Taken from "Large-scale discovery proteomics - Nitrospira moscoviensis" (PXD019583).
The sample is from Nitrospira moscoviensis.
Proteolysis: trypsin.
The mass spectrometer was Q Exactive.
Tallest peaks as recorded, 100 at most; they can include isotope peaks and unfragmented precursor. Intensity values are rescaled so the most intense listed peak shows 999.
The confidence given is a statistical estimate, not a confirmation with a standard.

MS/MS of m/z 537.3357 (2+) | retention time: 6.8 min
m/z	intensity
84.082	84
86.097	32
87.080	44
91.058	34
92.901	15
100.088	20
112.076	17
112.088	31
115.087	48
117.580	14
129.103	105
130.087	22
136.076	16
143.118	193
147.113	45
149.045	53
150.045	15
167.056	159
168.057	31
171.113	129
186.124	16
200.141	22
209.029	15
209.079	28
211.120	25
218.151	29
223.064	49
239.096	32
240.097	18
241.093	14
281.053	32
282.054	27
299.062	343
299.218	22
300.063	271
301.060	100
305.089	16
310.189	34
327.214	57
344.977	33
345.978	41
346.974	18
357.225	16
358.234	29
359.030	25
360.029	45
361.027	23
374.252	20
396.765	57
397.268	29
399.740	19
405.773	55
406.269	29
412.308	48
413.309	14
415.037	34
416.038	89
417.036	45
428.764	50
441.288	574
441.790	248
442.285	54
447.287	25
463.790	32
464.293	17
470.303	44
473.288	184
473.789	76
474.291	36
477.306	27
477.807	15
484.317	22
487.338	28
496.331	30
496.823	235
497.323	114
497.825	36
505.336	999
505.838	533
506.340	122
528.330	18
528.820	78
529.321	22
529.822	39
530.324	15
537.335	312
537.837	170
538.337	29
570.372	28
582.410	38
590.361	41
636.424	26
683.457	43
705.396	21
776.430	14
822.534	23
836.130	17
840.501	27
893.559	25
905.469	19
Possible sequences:
  VARLM(ox)IRAK [very likely, 90%]
Formula: C46H88N16O11S
Mass error: +2.7 ppm
Explained intensity: 44%
Bond coverage: 6 of 8
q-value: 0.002
Observed mass: 1072.657 Da
Explained peaks:
immonium K-NH3	84.082
immonium L/I	86.097
immonium R-NH3	112.088
y1-H2O	129.103
y1-NH3	130.087
a2	143.118
y1	147.113
b2	171.113
y2-H2O	200.141
y2	218.151
a3	299.218
b3-NH3	310.189
b3	327.214
y3-NH3	357.225
y3	374.252
b7 2+	428.764
y4	487.338
precursor-CH4SO 2+	505.336
precursor-CH4SO 2+ 13C	505.838
precursor-CH4SO 2+ 13C2	506.340
precursor-H2O 2+	528.330
precursor-NH3 2+	528.820
precursor-NH3 2+ 13C	529.321
precursor 2+	537.335
precursor 2+ 13C	537.837
precursor 2+ 13C2	538.337
y5-CH4SO	570.372
b6-CH4SO	636.424
y6-CH4SO	683.457